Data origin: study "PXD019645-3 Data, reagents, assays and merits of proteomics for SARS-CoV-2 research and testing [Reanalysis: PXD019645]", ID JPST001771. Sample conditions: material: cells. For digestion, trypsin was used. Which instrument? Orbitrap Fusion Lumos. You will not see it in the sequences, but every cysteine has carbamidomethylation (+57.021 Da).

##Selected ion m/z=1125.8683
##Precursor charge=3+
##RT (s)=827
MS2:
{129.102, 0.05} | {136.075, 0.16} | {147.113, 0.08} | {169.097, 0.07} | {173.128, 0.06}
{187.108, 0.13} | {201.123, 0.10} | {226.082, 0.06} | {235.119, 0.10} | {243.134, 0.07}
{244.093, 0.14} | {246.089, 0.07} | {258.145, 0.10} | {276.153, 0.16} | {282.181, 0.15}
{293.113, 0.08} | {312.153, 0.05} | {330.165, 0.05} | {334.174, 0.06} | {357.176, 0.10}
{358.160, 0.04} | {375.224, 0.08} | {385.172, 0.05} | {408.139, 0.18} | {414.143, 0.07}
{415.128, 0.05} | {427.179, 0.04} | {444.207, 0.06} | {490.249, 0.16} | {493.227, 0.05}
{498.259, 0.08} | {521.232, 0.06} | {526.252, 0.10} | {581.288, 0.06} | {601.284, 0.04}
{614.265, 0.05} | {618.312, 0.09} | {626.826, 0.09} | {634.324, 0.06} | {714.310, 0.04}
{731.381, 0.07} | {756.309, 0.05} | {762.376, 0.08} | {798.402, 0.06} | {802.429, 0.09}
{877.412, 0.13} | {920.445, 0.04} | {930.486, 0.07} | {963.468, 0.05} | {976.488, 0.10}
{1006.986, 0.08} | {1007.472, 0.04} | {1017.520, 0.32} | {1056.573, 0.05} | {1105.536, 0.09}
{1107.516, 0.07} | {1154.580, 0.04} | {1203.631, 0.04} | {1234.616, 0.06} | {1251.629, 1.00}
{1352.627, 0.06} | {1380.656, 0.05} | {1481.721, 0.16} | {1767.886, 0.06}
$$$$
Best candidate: VSIENMGLYEDLSSAGDITEPHSQALQDVEK
Reliability: secure, 99%
PTMs: none
Monoisotopic mass: 3374.5824 Da
Precursor error: +0.2 ppm
Explained intensity: 74%
Bond coverage: 15 of 30
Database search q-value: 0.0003
Precursor neutral mass: 3374.583 Da
Order taken from the database: V1-S2, I3-Y9, E10-I18
Fragment matches:
* 1251.629 = y11
* 1017.520 = y9
* 408.139 = internal YED
* 136.075 = immonium Y
* 1481.721 = y13
* 276.153 = y2
* 490.249 = y4
* 282.181 = b3-H2O
* 244.093 = internal EN
* 187.108 = b2
* 526.252 = b5-NH3
* 201.123 = internal SI
* 258.145 = y2-H2O
* 235.119 = internal PH
* 357.176 = internal IEN
* 618.312 = y5
* 802.429 = y7
* 293.113 = internal YE
* 375.224 = y3
* 147.113 = y1
* 169.097 = b2-H2O
* 246.089 = internal NM
* 243.134 = internal IE
* 731.381 = y6
* 930.486 = y8
* 226.082 = internal EN-H2O
* 1234.616 = y11-NH3
* 173.128 = internal SI-CO
* 444.207 = internal SIEN
* 334.174 = internal GLY
* 330.165 = internal SIE
* 312.153 = internal SIE-H2O
* 129.102 = y1-H2O
* 1380.656 = y12
* 1154.580 = y10
* 1007.472 = b9
* 358.160 = internal EDL
* 601.284 = y5-NH3
* 714.310 = b7-NH3